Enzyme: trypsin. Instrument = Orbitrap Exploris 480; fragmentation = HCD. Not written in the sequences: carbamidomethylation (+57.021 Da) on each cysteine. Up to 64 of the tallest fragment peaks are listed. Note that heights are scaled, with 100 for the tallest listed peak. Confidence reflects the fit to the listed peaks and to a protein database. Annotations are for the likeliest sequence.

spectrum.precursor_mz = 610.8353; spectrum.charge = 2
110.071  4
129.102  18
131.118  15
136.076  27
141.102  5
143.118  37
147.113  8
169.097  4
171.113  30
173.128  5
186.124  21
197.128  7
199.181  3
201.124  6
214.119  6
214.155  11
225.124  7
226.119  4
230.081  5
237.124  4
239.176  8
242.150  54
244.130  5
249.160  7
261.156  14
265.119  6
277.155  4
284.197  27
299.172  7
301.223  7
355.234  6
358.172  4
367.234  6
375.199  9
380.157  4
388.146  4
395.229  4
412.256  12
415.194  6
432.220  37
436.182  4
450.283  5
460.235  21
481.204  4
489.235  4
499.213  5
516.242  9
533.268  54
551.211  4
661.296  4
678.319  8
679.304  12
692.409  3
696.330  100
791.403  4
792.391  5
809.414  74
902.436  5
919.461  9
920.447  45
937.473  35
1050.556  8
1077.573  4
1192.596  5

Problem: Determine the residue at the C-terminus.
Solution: Lysine, symbol K.

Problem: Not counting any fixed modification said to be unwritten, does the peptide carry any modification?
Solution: No, nothing to report.

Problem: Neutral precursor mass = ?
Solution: 1219.656 Da, found by subtracting 1.00728 from the m/z and multiplying the difference by 2.

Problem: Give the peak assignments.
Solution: 147.113 is y1 +K, 261.156 is y2 +N, 375.199 is y3 +N, 432.220 is y4 +G, 533.268 is y5 +T, 696.330 is y6 +Y, 809.414 is y7 +I, 937.473 is y8 +Q, 1050.556 is y9 +I, 171.113 is b2 +GL, 284.197 is b3 +I, 412.256 is b4 +Q, 129.102 is y1-H2O, 244.130 is y2-NH3, 358.172 is y3-NH3, 415.194 is y4-NH3, 516.242 is y5-NH3, 678.319 is y6-H2O, 679.304 is y6-NH3, 791.403 is y7-H2O, 792.391 is y7-NH3, 919.461 is y8-H2O, 920.447 is y8-NH3, 460.235 is y8-H2O++, 395.229 is b4-NH3, 143.118 is a2, 214.155 is internal IQ-CO, 237.124 is internal YT-CO, 242.150 is internal IQ, 249.160 is internal IY-CO, 265.119 is internal YT, 277.155 is internal IY, 355.234 is internal LIQ, 436.182 is internal YTGN, 136.076 is imm Y

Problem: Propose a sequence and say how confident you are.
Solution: GLIQIYTGNNK
Assignment confidence: 99%

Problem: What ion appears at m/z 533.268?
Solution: At m/z 533.268: y5, corresponding to the last 5 residues (TGNNK), charge 1+.